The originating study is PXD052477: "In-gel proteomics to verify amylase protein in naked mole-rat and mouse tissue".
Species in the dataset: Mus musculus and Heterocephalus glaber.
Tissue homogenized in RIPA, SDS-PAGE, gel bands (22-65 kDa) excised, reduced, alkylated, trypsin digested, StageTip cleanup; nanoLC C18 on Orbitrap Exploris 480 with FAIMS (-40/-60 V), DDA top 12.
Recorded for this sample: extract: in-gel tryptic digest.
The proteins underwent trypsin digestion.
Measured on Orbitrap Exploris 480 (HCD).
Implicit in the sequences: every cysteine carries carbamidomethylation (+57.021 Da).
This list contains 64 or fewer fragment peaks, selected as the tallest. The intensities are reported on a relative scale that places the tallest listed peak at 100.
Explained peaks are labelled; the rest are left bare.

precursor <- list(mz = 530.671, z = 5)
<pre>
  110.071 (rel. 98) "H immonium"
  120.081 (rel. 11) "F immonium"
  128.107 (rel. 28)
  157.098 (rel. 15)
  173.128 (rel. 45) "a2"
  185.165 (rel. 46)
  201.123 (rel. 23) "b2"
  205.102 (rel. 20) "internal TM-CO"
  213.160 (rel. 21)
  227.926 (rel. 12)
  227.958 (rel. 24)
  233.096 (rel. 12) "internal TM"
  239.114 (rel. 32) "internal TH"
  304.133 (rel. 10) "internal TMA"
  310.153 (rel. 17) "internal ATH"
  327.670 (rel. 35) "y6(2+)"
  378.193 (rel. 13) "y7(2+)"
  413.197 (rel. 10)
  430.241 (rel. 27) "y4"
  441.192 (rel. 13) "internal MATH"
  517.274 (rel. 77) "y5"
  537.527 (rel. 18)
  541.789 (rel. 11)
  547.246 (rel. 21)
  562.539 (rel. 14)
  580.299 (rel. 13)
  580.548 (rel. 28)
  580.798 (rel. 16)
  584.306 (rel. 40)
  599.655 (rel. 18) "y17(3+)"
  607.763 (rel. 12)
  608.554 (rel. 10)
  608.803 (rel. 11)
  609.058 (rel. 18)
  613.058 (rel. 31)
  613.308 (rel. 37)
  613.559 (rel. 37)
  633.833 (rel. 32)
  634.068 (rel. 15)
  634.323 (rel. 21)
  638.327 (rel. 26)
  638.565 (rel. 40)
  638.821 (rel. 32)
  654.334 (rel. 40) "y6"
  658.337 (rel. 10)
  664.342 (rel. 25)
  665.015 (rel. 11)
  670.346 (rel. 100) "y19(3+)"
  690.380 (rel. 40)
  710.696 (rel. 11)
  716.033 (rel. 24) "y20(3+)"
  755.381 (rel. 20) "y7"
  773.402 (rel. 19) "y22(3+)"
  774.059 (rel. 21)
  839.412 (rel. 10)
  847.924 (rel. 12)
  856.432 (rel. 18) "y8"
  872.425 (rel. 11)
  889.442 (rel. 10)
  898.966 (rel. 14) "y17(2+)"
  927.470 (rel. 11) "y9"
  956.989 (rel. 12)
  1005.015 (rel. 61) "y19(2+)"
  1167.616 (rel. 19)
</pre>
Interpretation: VTMATHPDGFRLEGPLATTHSTGPR (0.90)
Chemical formula: C114H181N35O36S | Monoisotopic mass: 2648.3129 Da | Cleavages seen: 11 of 24 | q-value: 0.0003 | Neutral mass: 2648.319 Da | Residues whose order the peaks leave open: V1-T2, A4-T5, P7-D8, G9-L16, T22-R25